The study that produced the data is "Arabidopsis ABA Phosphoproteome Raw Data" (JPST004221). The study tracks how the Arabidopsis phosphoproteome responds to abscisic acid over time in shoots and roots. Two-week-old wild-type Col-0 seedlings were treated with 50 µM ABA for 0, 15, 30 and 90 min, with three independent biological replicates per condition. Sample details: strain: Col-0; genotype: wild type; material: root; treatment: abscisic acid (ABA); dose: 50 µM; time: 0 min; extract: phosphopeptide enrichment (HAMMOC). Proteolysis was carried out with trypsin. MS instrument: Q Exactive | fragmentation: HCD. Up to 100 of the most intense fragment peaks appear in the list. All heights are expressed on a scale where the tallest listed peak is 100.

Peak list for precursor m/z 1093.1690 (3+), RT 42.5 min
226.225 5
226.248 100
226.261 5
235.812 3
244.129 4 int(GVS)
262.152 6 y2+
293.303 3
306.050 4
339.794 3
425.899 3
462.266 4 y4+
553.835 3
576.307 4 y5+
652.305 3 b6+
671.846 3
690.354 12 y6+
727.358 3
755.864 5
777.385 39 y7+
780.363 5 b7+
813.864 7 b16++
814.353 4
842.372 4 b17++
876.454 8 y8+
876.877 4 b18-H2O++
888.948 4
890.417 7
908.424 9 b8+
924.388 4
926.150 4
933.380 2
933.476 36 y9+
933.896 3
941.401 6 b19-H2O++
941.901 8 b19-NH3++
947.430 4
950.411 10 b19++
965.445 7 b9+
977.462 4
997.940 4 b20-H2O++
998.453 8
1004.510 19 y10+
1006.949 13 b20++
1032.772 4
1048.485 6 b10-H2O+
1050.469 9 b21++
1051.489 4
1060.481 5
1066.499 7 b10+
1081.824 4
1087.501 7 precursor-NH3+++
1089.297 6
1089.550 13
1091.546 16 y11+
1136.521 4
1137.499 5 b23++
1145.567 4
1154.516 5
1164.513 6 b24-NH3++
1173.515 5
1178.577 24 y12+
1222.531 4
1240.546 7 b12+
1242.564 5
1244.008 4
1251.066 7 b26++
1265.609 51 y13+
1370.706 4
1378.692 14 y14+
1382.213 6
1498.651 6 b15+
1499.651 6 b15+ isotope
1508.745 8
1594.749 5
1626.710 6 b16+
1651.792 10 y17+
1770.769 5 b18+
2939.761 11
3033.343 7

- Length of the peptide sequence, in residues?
  Residues: 33.

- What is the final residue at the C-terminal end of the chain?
  Residue: arginine (R).

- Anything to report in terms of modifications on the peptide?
  No modification to report.

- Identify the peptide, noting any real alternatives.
  - ELHQGSQQGTSSSGNQGSEISSSAGVSNNSLSR (high)

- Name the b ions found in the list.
  b6, b7, b8, b9, b10, b12, b15, b16, b17, b18, b19, b20, b21, b23 and b26.

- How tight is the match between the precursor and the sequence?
  Theoretical m/z 1093.1686; mass error +0.4 ppm.